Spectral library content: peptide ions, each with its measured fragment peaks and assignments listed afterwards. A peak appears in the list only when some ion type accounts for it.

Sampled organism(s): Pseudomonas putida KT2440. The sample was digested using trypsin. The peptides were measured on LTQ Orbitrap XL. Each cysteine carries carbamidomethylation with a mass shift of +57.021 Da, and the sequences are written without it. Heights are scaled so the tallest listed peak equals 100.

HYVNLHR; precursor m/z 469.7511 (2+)
72.081 34 imm V
86.097 11 imm L/I
110.071 100 imm H
136.076 6 imm Y
175.119 24 y1+
273.134 28 a2+
301.129 25 b2+
461.240 6 parent-NH3++
539.307 6 y4+
638.373 38 y5+
801.434 30 y6+
Reliability: 0.99

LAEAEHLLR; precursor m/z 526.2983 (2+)
86.097 100 imm L/I
102.055 4 imm E
110.071 29 imm H
157.133 33 a2+
175.118 23 y1+
185.127 28 b2+
382.708 8 b7++
401.284 7 y3+
425.226 7 y7-H2O++
469.754 18 y8++
538.342 8 y4+
667.391 4 y5+
738.426 13 y6+
867.467 15 y7+
938.514 7 y8+
Reliability: 0.99